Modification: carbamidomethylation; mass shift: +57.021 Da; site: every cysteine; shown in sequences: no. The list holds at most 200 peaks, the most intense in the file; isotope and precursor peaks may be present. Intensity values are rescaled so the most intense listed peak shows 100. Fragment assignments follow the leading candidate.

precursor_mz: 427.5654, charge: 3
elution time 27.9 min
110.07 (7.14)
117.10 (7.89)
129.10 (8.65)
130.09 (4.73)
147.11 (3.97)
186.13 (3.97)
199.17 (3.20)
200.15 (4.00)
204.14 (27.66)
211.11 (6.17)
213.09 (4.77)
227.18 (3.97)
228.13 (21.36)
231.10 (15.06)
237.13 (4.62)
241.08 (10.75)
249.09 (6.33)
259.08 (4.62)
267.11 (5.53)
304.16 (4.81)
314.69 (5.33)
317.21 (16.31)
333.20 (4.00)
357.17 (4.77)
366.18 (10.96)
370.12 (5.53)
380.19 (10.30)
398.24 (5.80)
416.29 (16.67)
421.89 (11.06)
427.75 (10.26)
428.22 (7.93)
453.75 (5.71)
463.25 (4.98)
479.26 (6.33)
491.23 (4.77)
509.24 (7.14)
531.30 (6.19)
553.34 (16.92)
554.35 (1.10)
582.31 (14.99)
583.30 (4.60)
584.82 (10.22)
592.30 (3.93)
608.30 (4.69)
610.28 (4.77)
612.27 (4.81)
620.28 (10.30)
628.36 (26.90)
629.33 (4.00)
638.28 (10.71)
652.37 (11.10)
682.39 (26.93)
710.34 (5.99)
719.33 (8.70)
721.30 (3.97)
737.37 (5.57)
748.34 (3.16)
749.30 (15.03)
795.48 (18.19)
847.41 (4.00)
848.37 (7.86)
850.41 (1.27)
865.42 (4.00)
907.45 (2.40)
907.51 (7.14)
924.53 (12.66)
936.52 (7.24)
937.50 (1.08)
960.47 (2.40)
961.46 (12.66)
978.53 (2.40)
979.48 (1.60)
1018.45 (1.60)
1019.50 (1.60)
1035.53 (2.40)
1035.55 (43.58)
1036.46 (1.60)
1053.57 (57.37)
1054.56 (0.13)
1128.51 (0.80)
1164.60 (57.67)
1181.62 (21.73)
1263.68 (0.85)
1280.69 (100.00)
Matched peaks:
204.14: y2 +GK
317.21: y3 +I
416.29: y4 +V
553.34: y5 +H
682.39: y6 +E
795.48: y7 +I
398.24: y7++
924.53: y8 +E
1053.57: y9 +E
1181.62: y10 +Q
228.13: b2 +VQ
357.17: b3 +E
865.42: b7
130.09: y1-NH3
186.13: y2-H2O
453.75: y8-H2O++
1035.55: y9-H2O
1164.60: y10-NH3
582.31: y10-H2O++
211.11: b2-NH3
710.34: b6-H2O
847.41: b7-H2O
848.37: b7-NH3
421.89: p-NH3+++
1280.69: p
267.11: internal EH
380.19: internal IEH
479.26: internal IEHV
509.24: internal EIEH
110.07: imm(H)
Best hit: VQEEIEHVIGK
ID confidence: firm, 99%
Mods: none
Molecular formula: C56H93N15O19
Precursor mass error: -2.2 ppm
Matched intensity: 63%
Backbone bonds with an ion: 9 of 10
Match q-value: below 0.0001
Neutral mass: 1279.674 Da

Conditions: enzyme=trypsin.